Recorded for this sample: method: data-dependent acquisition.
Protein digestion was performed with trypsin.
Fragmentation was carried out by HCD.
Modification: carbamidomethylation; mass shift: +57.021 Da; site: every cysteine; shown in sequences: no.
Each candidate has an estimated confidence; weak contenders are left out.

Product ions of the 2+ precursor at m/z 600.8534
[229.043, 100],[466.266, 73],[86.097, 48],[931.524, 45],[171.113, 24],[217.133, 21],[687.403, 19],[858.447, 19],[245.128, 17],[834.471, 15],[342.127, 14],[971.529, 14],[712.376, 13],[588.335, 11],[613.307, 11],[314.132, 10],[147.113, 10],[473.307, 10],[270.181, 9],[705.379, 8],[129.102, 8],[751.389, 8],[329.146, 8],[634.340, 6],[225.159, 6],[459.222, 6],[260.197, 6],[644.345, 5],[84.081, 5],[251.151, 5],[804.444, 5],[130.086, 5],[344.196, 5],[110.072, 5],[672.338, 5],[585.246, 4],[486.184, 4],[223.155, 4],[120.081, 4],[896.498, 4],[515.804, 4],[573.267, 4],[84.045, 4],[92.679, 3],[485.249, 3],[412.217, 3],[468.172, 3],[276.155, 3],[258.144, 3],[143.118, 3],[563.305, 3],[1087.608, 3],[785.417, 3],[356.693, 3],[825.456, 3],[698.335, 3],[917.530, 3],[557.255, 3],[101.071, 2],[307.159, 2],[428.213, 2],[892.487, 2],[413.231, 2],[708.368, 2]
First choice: IGVPFVDGGVIK (99%)
Modifications: none
Elemental formula: C57H93N13O15
Precursor error: +0.7 ppm
Matched intensity: 55%
Backbone bonds with an ion: 10 of 11
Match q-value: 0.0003
Neutral mass: 1199.692 Da
Order not shown by the fragments: G9-V10
Peak identities: {"Imm-K-NH3": 84.08, "Imm-L/I": 86.10, "Imm-F": 120.08, "y1-H2O": 129.10, "y1-NH3": 130.09, "a2": 143.12, "y1": 147.11, "b2": 171.11, "int PF-CO": 217.13, "int PF": 245.13, "y2": 260.20, "b3": 270.18, "int VDGG": 329.15, "int VPF": 344.20, "int PFVD": 459.22, "y9^2": 466.27, "y5": 473.31, "y10^2": 515.80, "int PFVDGG": 573.27, "y6": 588.34, "y7": 687.40, "b8": 785.42, "y8": 834.47, "y9": 931.52, "y11": 1087.61}